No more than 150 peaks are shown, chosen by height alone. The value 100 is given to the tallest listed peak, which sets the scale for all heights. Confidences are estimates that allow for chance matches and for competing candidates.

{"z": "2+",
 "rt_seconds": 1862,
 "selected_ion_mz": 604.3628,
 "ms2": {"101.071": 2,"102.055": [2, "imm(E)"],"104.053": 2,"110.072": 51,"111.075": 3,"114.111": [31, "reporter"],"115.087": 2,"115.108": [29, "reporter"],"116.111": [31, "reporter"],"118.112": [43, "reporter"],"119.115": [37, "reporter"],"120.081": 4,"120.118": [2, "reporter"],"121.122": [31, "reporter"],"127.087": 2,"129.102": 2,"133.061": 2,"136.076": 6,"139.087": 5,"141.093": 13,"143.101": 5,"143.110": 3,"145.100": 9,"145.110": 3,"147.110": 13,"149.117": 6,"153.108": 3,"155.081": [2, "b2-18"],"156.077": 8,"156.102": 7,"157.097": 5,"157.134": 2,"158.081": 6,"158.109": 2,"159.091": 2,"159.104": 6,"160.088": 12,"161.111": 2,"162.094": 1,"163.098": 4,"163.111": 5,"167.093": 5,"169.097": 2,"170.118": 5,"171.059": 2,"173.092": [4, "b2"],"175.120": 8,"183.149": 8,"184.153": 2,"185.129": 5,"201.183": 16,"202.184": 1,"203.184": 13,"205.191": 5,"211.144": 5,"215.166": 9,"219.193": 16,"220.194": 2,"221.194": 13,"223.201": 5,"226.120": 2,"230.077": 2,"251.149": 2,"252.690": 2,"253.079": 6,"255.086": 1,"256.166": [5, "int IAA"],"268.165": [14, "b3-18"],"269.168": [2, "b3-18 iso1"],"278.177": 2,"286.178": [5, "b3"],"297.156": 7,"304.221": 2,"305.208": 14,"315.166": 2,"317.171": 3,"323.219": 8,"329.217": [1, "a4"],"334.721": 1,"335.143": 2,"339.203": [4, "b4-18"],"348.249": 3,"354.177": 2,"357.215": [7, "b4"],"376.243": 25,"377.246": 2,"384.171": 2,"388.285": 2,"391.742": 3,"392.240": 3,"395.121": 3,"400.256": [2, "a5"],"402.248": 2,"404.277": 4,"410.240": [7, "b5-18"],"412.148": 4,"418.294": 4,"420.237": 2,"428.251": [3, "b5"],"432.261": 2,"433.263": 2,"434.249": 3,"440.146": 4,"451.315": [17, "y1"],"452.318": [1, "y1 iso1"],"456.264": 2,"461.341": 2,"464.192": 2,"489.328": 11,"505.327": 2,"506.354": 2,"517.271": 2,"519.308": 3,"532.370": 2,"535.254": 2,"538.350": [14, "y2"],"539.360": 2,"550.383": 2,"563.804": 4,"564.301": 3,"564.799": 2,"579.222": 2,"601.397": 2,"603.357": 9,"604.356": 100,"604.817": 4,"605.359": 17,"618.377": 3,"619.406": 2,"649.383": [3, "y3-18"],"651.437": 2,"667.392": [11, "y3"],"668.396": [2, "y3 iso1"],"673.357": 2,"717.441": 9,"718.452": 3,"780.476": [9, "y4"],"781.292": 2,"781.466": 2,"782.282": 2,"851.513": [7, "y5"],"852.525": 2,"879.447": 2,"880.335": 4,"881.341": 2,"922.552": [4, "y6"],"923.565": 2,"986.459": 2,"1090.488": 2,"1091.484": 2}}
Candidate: ATIAALESK(+304.21)
Match probability: 0.99
Mods: an iTRAQ 8-plex tag on K9
Elemental formula: C46[13C]7H94N13[15N]O17
Calculated monoisotopic mass: 1206.7127 Da
Explained intensity: 33%
Bond coverage: 7 of 8
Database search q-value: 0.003
Protein match: Putative myosin heavy chain, non-muscle-like (C7M84_023302, A0A3R7MQU7)
Organism: Penaeus vannamei
Measured neutral mass: 1206.711 Da

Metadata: The sample derives from Penaeus vannamei. Experimental condition: material: hepatopancreas; treatment: white spot syndrome virus infection; time: 12 h post infection. Enzymatic digestion was performed using trypsin. The experiment used Q Exactive HF as its mass spectrometer.